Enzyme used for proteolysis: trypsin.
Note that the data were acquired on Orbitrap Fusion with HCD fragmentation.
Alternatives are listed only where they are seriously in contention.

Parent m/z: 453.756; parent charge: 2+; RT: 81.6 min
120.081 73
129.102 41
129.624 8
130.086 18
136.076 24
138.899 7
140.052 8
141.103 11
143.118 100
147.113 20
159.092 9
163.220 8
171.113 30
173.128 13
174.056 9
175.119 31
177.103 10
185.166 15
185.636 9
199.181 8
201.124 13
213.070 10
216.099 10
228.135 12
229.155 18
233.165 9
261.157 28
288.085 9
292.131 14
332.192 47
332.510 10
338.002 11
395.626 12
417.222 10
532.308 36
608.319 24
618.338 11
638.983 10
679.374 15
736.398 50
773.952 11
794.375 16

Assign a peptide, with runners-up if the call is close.
GLGFSIAGGK (0.99)

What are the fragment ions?
120.081 → immonium F
129.102 → y_1-H2O+
130.086 → y_1-NH3+
143.118 → a_2+
147.113 → y_1+
171.113 → b_2+
173.128 → internal-SI-CO
201.124 → internal-SI
228.135 → b_3+
261.157 → y_3+
292.131 → internal-GFS
332.192 → y_4+
532.308 → y_6+
679.374 → y_7+
736.398 → y_8+

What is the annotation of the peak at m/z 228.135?
The peak at m/z 228.135 comes from b_3+, that is, the first 3 residues (GLG), charge 1+.

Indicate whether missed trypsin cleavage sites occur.
It has none.

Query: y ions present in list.
y1, y3, y4, y6, y7 and y8.

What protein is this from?
Protein scribble homolog (SCRIB, Q14160), residues 871 to 880.